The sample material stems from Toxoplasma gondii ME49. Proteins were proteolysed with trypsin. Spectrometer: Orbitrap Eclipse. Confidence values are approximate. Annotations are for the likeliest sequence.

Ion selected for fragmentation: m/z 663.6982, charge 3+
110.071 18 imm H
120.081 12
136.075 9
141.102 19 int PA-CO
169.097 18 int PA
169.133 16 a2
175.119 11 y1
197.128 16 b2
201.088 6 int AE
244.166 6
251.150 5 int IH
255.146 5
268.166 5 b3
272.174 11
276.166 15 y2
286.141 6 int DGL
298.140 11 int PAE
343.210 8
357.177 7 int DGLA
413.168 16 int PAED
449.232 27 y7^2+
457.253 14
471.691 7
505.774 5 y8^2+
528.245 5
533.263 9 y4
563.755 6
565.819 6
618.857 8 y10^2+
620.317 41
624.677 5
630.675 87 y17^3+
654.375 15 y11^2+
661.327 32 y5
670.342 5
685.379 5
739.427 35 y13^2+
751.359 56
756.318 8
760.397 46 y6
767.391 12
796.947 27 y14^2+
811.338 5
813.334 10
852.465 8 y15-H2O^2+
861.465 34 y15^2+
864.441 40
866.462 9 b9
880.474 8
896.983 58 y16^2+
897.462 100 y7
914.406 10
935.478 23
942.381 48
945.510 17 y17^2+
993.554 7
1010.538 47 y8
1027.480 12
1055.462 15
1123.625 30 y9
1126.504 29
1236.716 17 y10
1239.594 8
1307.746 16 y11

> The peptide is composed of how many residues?
Residues: 18.

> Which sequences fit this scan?
VPAEDGLALLIHVQQETR (confidence 99%)
Likely co-fragmented peptide: MHPGDAFGELALMYNAPR (3+, m/z 663.98): y2 272.174, y3 343.210, y4 457.253, y5 620.317, y6 751.359, b7 756.318, b8 813.334, y7 864.441, y8 935.478, b9 942.381, b10 1055.462, b11 1126.504